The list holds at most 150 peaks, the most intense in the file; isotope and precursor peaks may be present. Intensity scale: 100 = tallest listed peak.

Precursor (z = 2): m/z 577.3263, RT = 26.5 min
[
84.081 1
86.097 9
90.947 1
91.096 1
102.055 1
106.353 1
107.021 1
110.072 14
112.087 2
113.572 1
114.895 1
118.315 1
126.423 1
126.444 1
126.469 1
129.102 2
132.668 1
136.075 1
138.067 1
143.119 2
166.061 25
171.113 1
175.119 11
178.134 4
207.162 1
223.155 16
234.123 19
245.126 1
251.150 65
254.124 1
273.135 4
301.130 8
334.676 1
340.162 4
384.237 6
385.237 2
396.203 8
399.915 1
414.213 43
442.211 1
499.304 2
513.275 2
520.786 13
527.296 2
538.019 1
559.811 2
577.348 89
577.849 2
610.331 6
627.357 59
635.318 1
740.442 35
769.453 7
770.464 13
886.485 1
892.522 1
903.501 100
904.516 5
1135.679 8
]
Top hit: LHYIPNQLR (very strong)
Modified residues: none | Theoretical neutral mass: 1152.6404 Da | Share of listed intensity explained: 66% | Bonds covered: 5 of 8 | Protein match: homogentisate 1,2-dioxygenase (SMACR_00712, A0A8S8ZWT7) | Position in protein: 100-108 | Precursor neutral mass: 1152.638 Da | Stretches of unproven order: P5-L8
Fragment matches: y1 (175.119), y5 (627.357), y6 (740.442), y7 (903.501), y8++ (520.786), b2 (251.150), b3 (414.213), b4 (527.296), y4-NH3 (513.275), y5-NH3 (610.331), y7-NH3 (886.485), b3-H2O (396.203), a2 (223.155), a4 (499.304), internal HY-CO (273.135), internal HY (301.130), internal PNQ (340.162), imm(L/I) (86.097), imm(H) (110.072), imm(R-NH3) (112.087), imm(Y) (136.075)

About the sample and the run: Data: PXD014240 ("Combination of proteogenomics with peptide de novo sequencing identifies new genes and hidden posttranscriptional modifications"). The sample material stems from Sordaria macrospora. Sample conditions: strain: R19027 (wild type); genotype: wild type; genome: PRJNA391581; material: mycelium; time: 7 days; medium: BMM liquid medium; method: trypsin digestion, pH 8. The digesting enzyme was trypsin.